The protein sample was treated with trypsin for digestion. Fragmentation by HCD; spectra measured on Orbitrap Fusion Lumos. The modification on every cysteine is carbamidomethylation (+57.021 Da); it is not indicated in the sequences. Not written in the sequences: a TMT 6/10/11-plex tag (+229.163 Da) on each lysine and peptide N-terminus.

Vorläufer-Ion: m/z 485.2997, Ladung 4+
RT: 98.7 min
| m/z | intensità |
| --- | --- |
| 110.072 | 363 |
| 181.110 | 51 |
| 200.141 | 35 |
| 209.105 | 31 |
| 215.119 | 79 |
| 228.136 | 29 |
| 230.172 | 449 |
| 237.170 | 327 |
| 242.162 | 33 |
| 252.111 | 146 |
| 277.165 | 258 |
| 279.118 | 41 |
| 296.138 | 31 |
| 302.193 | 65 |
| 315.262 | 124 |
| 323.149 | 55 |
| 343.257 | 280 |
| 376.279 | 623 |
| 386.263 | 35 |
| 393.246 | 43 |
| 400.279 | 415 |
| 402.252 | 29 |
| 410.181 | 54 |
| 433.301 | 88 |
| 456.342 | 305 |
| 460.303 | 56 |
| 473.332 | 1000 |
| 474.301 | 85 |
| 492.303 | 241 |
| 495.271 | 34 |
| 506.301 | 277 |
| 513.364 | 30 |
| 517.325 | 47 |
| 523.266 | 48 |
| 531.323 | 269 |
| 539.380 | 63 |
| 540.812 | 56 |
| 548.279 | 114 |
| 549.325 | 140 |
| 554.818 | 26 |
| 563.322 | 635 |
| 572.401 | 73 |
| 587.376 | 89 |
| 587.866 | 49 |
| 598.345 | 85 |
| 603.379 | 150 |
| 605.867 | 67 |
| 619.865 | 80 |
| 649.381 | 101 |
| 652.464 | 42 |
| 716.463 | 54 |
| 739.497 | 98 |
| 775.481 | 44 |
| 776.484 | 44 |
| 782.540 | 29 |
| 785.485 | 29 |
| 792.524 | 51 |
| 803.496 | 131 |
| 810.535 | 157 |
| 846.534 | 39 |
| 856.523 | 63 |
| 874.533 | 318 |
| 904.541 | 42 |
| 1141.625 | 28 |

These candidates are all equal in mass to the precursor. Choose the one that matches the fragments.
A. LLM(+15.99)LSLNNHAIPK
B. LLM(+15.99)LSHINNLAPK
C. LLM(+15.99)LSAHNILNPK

Pick C, LLM(+15.99)LSAHNILNPK. Ion matches (b and y): 8 for A, 8 for B and 13 for C.

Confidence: almost certain, 99%
Explained peaks: Imm-H 110.07 | int AH-CO 181.11 | int NI-CO 200.14 | int AH 209.11 | int NI 228.14 | tag ion 230.17 | y2++ 237.17 | int HN 252.11 | int SAH 296.14 | a1 315.26 | int AHN 323.15 | b1 343.26 | y1 376.28 | int SAHN 410.18 | b2 456.34 | y2 473.33 | b7++ 506.30 | b3-CH4SO 539.38 | b8++ 563.32 | y3 587.38 | b3 603.38 | b9++ 619.87 | b4-CH4SO 652.46 | b4 716.46 | b5-CH4SO 739.50 | b5-H2O 785.49 | b5 803.50 | b6-CH4SO 810.54 | a6 846.53 | b6-H2O 856.52 | b6 874.53